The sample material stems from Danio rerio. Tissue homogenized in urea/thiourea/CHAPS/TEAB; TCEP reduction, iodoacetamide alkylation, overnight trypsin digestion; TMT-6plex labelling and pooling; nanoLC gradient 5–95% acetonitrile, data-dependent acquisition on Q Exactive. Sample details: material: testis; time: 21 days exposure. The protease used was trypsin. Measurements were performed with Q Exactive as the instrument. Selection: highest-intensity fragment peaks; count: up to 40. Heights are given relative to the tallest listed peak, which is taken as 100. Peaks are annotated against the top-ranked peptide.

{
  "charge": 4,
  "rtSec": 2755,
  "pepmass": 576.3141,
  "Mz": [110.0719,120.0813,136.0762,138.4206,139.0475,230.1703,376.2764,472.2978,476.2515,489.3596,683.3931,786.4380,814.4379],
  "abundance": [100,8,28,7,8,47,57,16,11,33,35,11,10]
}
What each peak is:
ion	m/z
y1 +K[TMT6plex]	376.2764
y2 +I	489.3596
b2 +[TMT6plex]-IE	472.2978
b4 +PN	683.3931
b5 +M	814.4379
b6^2 +H	476.2515
a5	786.4380
imm H	110.0719
imm F	120.0813
imm Y	136.0762
whole tag	230.1703
Possible identities:
* [TMT6plex]-IEPNMHVASFAYSHIK[TMT6plex] (highly likely, 90%)
Error: -3.1 ppm; Intensity explained: 96%; Stretches of unproven order: I1-E2, P3-N4, V7-H14